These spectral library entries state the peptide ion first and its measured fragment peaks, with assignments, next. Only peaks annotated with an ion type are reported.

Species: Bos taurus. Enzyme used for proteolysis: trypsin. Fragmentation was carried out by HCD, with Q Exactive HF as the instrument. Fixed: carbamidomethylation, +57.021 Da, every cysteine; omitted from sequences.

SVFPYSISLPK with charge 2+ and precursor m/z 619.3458
147.113,16.2% y1; 159.113,100.0% a2; 187.107,36.2% b2; 201.121,18.3% int SI;
244.168,36.7% y2; 807.452,25.1% y7; 904.505,53.7% y8; 1051.575,23.0% y9
Match probability: 0.99

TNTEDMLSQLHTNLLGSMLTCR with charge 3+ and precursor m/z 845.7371
175.119,39.1% y1; 199.070,16.7% b2-NH3; 216.098,100.0% b2; 299.136,16.7% b3-H2O;
317.144,16.0% b3; 436.195,21.7% y3; 544.193,24.1% b5-NH3; 549.288,20.1% y4;
767.348,16.3% y6; 824.384,87.4% y7; 865.929,26.6% y15 2+; 937.456,38.9% y8;
1045.511,22.3% y18 2+; 1050.504,18.8% b19 2+; 1160.538,19.9% y20 2+; 1164.565,19.0% y10;
1265.619,22.6% y11; 1402.701,17.0% y12
Match probability: 0.99

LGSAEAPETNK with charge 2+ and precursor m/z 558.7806
143.118,17.7% a2; 147.113,26.5% y1; 159.076,24.8% int SA; 171.112,56.3% b2;
201.087,20.0% int AE; 240.134,45.4% b3-H2O; 258.145,18.6% b3; 261.159,13.0% y2;
294.653,12.2% y5 2+; 362.205,16.3% y3; 588.303,100.0% y5; 659.335,63.4% y6;
788.374,37.7% y7; 946.441,16.1% y9; 947.436,19.0% y9 M+1; 1003.467,38.3% y10
Match probability: 0.99

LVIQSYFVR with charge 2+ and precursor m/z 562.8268
175.119,34.5% y1; 185.165,100.0% a2; 213.160,45.4% b2; 671.353,45.6% y5;
799.407,32.6% y6; 912.482,48.0% y7
Match probability: 0.98